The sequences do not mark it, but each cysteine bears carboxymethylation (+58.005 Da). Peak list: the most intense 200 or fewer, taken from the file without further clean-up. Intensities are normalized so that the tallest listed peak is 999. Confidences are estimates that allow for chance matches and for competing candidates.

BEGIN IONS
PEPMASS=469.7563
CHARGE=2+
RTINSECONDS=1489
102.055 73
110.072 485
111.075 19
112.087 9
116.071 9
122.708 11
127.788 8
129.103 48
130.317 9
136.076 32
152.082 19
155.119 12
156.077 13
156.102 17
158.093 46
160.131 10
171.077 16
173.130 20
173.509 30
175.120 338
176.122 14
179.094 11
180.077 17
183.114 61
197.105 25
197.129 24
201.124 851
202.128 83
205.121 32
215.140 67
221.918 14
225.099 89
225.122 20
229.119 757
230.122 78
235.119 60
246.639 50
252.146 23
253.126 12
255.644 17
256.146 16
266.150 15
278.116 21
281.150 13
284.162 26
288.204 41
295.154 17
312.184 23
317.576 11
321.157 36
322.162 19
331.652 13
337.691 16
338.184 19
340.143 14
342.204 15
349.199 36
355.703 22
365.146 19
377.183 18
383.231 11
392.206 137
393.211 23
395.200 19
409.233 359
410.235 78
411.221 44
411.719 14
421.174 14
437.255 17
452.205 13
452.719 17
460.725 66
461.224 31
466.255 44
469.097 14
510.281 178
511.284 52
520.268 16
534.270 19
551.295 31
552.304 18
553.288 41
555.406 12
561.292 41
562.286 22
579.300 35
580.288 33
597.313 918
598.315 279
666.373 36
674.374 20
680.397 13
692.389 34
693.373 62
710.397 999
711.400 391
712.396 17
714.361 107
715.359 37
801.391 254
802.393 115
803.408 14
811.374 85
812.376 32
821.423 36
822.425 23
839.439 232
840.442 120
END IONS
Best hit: VEISTPHR
Certainty: 99%
Other possibilities: nothing close
Modified residues: none; Matched intensity: 75%; Bonds covered: 6 of 7; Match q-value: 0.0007; Precursor neutral mass: 937.498 Da; Order not shown by the fragments: P6-H7
Fragment matches:
y6	710.397
y5	597.313
a2	201.124
b2	229.119
imm. H	110.072
y6 iso1	711.400
y3	409.233
y1	175.120
y5 iso1	598.315
y7	839.439
y4	510.281
y3-NH3	392.206
y7 iso1	840.442
a2 iso1	202.128
b2 iso1	230.122
y3 iso1	410.235
imm. E	102.055
y6-NH3	693.373
PH internal	235.119
y4 iso1	511.284
y4-H2O++	246.639
y1-NH3	158.093
y5-H2O	579.300
y6-H2O	692.389
y5-NH3	580.288
y3-NH3 iso1	393.211
y6++	355.703
imm. H iso1	111.075
y4++	255.644
y2-NH3	295.154
b3	342.204
y1 iso1	176.122
imm. R-NH3	112.087
Likely co-fragmented peptide: HSYNVYR, 2+, precursor 469.73. Ions: b2 225.099, y2 338.184, y3 437.255, y4 551.295, y5 714.361, y6 801.391

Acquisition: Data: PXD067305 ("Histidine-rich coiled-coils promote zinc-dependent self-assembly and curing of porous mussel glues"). The sample was taken from Mytilus edulis. The proteins were cleaved with trypsin. The experiment used Orbitrap Fusion as its mass spectrometer.